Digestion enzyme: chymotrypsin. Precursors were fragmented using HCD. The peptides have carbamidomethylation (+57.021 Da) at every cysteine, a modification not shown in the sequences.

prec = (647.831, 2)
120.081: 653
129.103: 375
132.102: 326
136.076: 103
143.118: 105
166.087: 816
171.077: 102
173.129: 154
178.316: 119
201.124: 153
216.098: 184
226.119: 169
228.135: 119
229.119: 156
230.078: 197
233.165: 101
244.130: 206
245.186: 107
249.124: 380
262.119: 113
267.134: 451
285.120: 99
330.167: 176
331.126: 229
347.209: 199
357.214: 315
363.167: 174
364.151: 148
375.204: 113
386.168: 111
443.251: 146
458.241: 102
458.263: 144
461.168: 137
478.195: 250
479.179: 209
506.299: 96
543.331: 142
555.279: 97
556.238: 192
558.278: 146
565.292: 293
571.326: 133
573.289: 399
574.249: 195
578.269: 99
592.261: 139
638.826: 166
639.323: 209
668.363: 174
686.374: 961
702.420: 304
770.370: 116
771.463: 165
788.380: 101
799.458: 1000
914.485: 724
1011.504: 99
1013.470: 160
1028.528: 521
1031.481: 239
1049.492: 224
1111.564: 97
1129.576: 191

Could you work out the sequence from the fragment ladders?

A neutral mass of 1293.647 Da follows from the precursor at m/z 647.831 with charge 2+.

The b-ion series, read from the N-terminus, with a start of 1.007 (one proton):
b2 244.130: +243.123 = a gap, perhaps D + K, or R + S
b3 357.214: +113.084 = L/I
b4 458.263: +101.049 = T
b5 573.289: +115.026 = D
b6 686.374: +113.085 = L/I
b7 799.458: +113.084 = L/I
b8 914.485: +115.027 = perhaps D
b9 1028.528: +114.043 = N
b10 1129.576: +101.048 = T
Last b ion to MH+ minus water: 147.07 = F

Reading, N- to C-terminus: [gap 243.123]LTDLL[gap 115.027]NTF (unresolved stretches are given as masses). L stands for leucine or isoleucine, which have the same mass.

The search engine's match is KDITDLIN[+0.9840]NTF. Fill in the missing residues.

Gap 243.123 -> KD (243.122)
Gap 115.027 -> N[+0.9840] (115.027)
Calculated mass 1293.645 Da; observed 1293.647 Da.

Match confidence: high
Peaks accounted for: imm(F) at 120.081 | y1+ at 166.087 | int(DI-CO) at 201.124 | int(NT) at 216.098 | b2-H2O+ at 226.119 | int(DI) at 229.119 | int(N[+0.9840]N) at 230.078 | b2+ at 244.130 | y2-H2O+ at 249.124 | y2+ at 267.134 | int(DIT) at 330.167 | int(N[+0.9840]NT) at 331.126 | b3+ at 357.214 | y3-H2O+ at 363.167 | y3-NH3+ at 364.151 | int(ITDL) at 443.251 | b4+ at 458.263 | y4-H2O+ at 478.195 | y4-NH3+ at 479.179 | b5-H2O+ at 555.279 | b10++ at 565.292 | b5+ at 573.289 | y5-NH3+ at 592.261 | p-H2O++ at 638.826 | p-NH3++ at 639.323 | b6-H2O+ at 668.363 | b6+ at 686.374 | a7+ at 771.463 | b7+ at 799.458 | b8+ at 914.485 | b9-NH3+ at 1011.504 | b9+ at 1028.528 | b10-H2O+ at 1111.564 | b10+ at 1129.576